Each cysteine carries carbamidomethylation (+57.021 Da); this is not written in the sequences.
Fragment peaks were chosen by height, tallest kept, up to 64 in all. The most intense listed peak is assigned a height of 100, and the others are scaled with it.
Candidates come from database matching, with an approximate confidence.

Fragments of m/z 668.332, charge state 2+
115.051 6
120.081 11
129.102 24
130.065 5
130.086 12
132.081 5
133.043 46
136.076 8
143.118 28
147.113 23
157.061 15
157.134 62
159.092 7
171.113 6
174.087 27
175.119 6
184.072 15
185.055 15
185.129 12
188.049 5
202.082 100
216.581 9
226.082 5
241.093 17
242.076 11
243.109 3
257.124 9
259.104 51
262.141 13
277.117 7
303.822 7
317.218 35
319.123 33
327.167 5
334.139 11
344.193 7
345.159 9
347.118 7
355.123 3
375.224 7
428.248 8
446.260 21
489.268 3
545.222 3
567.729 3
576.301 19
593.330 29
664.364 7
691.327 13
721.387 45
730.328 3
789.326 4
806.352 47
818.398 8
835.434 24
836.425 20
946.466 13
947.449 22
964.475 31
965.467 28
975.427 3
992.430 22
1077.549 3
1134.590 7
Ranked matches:
  NSGIENGAFQ(deam)GLK (near certain, 99%)
PTMs: deamidation on Q10
Molecular formula: C57H90N16O21
Calculated monoisotopic mass: 1334.6466 Da
Explained intensity: 59%
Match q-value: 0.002
Residues the ladder does not order: N1-S2, G11-L12
Peak identities: 120.08 [F immonium], 129.10 [y1-18], 130.09 [y1-17], 143.12 [internal GI-28], 147.11 [y1], 171.11 [internal GI], 174.09 [a2], 184.07 [b2-18], 185.06 [b2-17], 202.08 [b2], 241.09 [b3-18], 242.08 [b3-17], 243.11 [internal NGA], 259.10 [b3], 277.12 [internal FQ(deam)], 317.22 [y3], 334.14 [internal FQ(deam)G], 428.25 [y4-18], 446.26 [y4], 576.30 [y5-17], 593.33 [y5], 664.36 [y6], 721.39 [y7], 818.40 [y8-17], 835.43 [y8], 946.47 [y9-18], 947.45 [y9-17], 964.48 [y9], 1077.55 [y10], 1134.59 [y11]

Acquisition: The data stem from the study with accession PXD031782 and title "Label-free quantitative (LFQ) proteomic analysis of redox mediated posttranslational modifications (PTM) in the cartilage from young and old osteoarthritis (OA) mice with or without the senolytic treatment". Organism: Mus musculus. Conditions of this sample: strain: C57BL/6; material: knee joint cartilage; health: osteoarthritis (anterior cruciate ligament transection). Proteins were proteolysed with trypsin. Spectra were acquired on Q Exactive HF.